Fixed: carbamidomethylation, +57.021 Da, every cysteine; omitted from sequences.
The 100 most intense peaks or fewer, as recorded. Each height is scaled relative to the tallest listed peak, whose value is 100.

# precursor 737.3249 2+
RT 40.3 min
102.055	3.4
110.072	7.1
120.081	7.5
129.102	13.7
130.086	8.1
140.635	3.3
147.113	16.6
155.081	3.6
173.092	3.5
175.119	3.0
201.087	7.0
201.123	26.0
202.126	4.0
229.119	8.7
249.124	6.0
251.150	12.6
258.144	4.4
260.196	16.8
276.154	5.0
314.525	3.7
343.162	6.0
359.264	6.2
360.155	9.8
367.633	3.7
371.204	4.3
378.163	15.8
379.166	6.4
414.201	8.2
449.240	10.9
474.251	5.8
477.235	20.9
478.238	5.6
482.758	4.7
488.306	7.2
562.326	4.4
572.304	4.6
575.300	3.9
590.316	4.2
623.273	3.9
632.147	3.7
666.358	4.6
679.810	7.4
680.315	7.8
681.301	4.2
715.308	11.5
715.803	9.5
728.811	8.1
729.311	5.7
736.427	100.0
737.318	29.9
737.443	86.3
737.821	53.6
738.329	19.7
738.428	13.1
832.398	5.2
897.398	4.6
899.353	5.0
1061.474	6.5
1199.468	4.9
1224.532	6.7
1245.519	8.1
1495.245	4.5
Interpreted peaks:
147.113  y1 +K
276.154  y2 +E
474.251  y4 +PT
575.300  y5 +T
897.398  y8 +NGE(+21.98)
1245.519  y11 +NAY
623.273  y11^2
679.810  y12^2 +I
229.119  b2 +DI
343.162  b3 +N
414.201  b4 +A
899.353  b8
129.102  y1-H2O
130.086  y1-NH3
258.144  y2-H2O
201.123  a2
728.811  precursor-NH3^2
102.055  Imm-E
202.126  a2+i
680.315  y12^2+i
729.311  precursor-NH3^2+i
Top candidate: DINAYNGETPTEK, carrying a sodium ion in place of a proton (+21.982 Da) at an undetermined site
ID confidence: fairly confident
Protein match: Peroxiredoxin-6 (Prdx6, O08709)
Position in protein: 85-97
Protein's organism: Mus musculus

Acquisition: The sample material stems from Mus musculus. Recorded for this sample: material: retina; genotype: Pde6b rd10 homozygous; health: retinitis pigmentosa model; time: postnatal day 38; setting: dark rearing to postnatal day 28, then cyclic light rearing for 9 days; sex: male. enzyme=trypsin. Peptides were fragmented with HCD and the spectra were recorded on Q Exactive.